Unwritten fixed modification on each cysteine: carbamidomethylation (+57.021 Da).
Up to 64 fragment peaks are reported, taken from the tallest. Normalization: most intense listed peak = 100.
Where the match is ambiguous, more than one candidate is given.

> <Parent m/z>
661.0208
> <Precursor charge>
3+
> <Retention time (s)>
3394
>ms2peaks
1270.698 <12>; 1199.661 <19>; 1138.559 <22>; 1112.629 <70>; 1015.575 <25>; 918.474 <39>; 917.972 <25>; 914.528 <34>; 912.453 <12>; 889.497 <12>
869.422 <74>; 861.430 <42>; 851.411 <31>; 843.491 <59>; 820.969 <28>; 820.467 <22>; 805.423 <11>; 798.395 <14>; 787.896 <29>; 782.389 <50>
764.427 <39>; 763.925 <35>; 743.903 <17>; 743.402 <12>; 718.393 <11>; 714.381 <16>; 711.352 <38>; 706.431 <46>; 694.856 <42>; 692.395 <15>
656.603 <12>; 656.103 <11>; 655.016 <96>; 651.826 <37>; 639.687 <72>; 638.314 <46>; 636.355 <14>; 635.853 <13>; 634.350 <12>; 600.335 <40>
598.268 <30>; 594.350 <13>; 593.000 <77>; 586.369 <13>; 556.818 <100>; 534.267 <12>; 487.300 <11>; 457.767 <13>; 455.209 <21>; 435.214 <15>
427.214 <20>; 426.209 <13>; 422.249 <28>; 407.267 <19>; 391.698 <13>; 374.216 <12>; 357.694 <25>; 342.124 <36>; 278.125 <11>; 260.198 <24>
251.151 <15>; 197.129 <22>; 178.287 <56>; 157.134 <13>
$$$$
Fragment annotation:
260.198,y2
407.267,y3
706.431,y5
843.491,y6
422.249,y6(2+)
914.528,y7
457.767,y7(2+)
1015.575,y8
1112.629,y9
556.818,y9(2+)
1199.661,y10
600.335,y10(2+)
1270.698,y11
635.853,y11(2+)
692.395,y12(2+)
763.925,y13(2+)
820.467,y14(2+)
593.000,y15(3+)
342.124,b3
455.209,b4
598.268,b5
711.352,b6
782.389,b7
391.698,b7(2+)
869.422,b8
435.214,b8(2+)
534.267,b10(2+)
1138.559,b11
638.314,b12(2+)
694.856,b13(2+)
787.896,b14(2+)
861.430,b15(2+)
917.972,b16(2+)
278.125,b3-CH4SO
718.393,b7-CH4SO
805.423,b8-CH4SO
851.411,b8-H2O
426.209,b8-H2O(2+)
427.214,a4
639.687,parent-CH4SO(3+)
655.016,parent-H2O(3+)
251.151,internal HI
636.355,y11(2+)+i
764.427,y13(2+)+i
820.969,y14(2+)+i
918.474,b16(2+)+i
Proposed sequence: M(+15.99)GHIE(+14.02)LASPTAHIWFLK (prob. 0.85)
PTMs: oxidation on M1 and methylation on E5; Monoisotopic mass: 1980.0291 Da; Precursor error: +5.8 ppm; Matched intensity: 83%; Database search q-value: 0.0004; Source protein: DNA-directed RNA polymerase subunit beta' (rpoC, P0A8T8); Location: 102-118; Residues whose order the peaks leave open: M1-G2

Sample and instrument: Derived from Escherichia coli. The study examines how the 30S ribosomal subunit is recruited to mRNAs by ribosomal protein bS1 and RNA polymerase, combining cryo-EM, single-molecule fluorescence and whole-cell cross-linking mass spectrometry. These runs are peptide size-exclusion fractions of one cross-linked E. coli sample enriched by RNA polymerase (RpoB) pull-down, each injected once or twice. Sample conditions: fraction: peptide SEC fraction 8. The digesting enzyme was trypsin. Tandem mass spectra were obtained on Orbitrap Fusion Lumos by means of HCD fragmentation.